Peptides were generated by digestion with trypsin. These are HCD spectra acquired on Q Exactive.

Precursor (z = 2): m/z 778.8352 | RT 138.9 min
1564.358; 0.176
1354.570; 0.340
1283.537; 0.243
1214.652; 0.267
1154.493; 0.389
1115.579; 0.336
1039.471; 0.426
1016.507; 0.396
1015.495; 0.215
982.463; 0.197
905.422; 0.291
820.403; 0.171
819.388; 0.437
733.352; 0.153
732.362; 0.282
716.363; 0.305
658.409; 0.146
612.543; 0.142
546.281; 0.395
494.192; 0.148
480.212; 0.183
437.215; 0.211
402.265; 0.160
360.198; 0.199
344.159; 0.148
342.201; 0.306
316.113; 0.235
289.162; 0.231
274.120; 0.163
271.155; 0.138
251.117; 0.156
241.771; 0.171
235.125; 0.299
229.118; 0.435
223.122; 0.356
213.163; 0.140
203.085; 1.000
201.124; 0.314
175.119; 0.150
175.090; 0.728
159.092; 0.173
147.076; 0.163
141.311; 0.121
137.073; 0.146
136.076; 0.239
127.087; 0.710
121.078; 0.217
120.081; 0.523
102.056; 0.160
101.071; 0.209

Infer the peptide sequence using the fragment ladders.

The precursor at m/z 778.8352, charge 2+, has a neutral mass of 1555.656 Da.

We read the y series from the C-terminus, starting from water plus a proton (19.018):
y1 175.119: +156.101 = R
y2 289.162: +114.043 = N
y3 360.198: +71.036 = A
y4 546.281: +186.083 = W
y5 732.362: +186.081 = W
y6 819.388: +87.026 = S
y7 982.463: +163.075 = Y
y8 1039.471: +57.008 = G
y9 1154.493: +115.022 = D
y10 1283.537: +129.044 = E
y11 1354.570: +71.033 = A
MH+ - last y ion: 202.09 = a gap (could be A + M, or T + T, in either order)

Take a proton (1.007) as the start and read the b series from the N-terminus:
b2 203.085: +202.078 = a gap (could be A + M, or D + S, or T + T, in either order)
b3 274.120: +71.035 = A

What the steps support is [202.078]AEDGYSWWANR; they leave the rest open.

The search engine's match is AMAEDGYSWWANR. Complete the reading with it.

AM weighs 202.078, for the gap of 202.078.
The whole peptide comes to 1555.651 Da, against 1555.656 measured.

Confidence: 99%
What each peak is: imm. E at 102.056; imm. Y at 136.076; imm. W at 159.092; a2+ at 175.090; y1+ at 175.119; b2+ at 203.085; b3+ at 274.120; y2+ at 289.162; int. AED at 316.113; y3+ at 360.198; y4+ at 546.281; y5+ at 732.362; y6+ at 819.388; y7+ at 982.463; y8+ at 1039.471; y9+ at 1154.493; y10+ at 1283.537; y11+ at 1354.570